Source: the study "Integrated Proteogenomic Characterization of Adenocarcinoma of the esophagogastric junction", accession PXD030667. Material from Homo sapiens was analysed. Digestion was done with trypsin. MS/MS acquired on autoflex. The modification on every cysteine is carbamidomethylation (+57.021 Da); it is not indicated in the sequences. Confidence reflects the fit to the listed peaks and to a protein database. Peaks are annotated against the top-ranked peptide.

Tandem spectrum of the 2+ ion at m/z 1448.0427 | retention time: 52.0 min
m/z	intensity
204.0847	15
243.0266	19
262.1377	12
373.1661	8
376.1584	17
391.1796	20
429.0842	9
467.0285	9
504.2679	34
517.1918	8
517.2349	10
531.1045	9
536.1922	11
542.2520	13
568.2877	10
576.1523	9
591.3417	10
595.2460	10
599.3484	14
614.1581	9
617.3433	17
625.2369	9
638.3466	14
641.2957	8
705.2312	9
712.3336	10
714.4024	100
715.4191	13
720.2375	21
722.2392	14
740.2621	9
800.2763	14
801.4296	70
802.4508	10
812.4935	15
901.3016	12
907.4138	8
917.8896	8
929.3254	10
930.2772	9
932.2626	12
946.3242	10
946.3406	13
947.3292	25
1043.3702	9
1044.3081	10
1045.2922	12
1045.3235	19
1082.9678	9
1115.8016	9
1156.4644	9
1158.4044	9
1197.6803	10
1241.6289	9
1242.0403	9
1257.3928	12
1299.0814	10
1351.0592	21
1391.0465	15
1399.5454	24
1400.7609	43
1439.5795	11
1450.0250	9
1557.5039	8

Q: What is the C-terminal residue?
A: The residue is lysine (K).

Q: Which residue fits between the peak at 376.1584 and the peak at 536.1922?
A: Gap 160.0338: cysteine (C) with carbamidomethylation, residue mass 160.0306.

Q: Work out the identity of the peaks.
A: 262.1377 [y2+ +DK], 391.1796 [y3+ +E], 504.2679 [y4+ +L], 617.3433 [y5+ +L], 714.4024 [y6+ +P], 801.4296 [y7+ +S], 376.1584 [b4+], 536.1922 [b5+ +C], 1044.3081 [b9+], 1557.5039 [b14+], 373.1661 [y3-H2O+], 599.3484 [y5-H2O+], 917.8896 [y16-NH3++], 720.2375 [b7-H3PO4+], 946.3406 [b9-H3PO4+], 1043.3702 [b10-H3PO4+], 1158.4044 [b11-H3PO4+]

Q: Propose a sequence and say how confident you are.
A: GFNGCDS[Phospho]PEPDGEDS[Phospho]LEQSPLLEDK - fairly confident; or GFNGCDS[Phospho]PEPDGEDSLEQS[Phospho]PLLEDK - doubtful
The site of the modification is ambiguous.